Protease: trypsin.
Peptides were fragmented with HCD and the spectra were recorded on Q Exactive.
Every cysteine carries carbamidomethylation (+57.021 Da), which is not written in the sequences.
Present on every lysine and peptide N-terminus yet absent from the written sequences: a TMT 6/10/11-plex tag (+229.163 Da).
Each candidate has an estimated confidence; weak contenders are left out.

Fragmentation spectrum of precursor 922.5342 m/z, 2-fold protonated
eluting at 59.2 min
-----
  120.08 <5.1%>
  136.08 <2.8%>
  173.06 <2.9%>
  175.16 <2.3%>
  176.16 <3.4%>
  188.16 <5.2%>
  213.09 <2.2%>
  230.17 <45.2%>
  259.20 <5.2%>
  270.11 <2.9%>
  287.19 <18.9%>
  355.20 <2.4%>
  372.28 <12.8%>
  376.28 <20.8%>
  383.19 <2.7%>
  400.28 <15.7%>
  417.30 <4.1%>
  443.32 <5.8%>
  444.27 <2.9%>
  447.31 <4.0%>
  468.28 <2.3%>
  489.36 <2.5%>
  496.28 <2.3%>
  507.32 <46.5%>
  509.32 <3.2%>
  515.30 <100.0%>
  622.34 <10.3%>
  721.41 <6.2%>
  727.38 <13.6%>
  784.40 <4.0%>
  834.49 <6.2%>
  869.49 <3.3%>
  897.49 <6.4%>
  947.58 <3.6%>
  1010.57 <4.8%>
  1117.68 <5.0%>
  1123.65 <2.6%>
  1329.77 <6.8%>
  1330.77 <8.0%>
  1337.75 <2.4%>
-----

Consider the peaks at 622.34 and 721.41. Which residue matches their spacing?
gap=99.07; residue=valine (V); residue mass=99.07

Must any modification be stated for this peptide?
No reportable modification.

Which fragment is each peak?
y1 +K (376.28), y2 +M (507.32), y3 +D (622.34), y4 +V (721.41), y5 +L (834.49), y6 +L (947.58), y8 +GL (1117.68), y10 +PD (1329.77), b1 +G (287.19), b2 +L (400.28), b3 +D (515.30), b5 +PD (727.38), b6 +G (784.40), b7 +L (897.49), b8 +L (1010.57), b9 +L (1123.65), b11 +VD (1337.75), a1 (259.20), a2 (372.28), a7 (869.49), int(DG) (173.06), int(DP) (213.09), int(PDG) (270.11), int(PDGL) (383.19), int(PDGLL) (496.28), intact tag (230.17), y10+i (1330.77)

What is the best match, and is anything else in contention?
1. GLDPDGLLLVDMK (high, 99%)

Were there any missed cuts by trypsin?
Count: 0.

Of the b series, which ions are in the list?
b1, b2, b3, b5, b6, b7, b8, b9 and b11.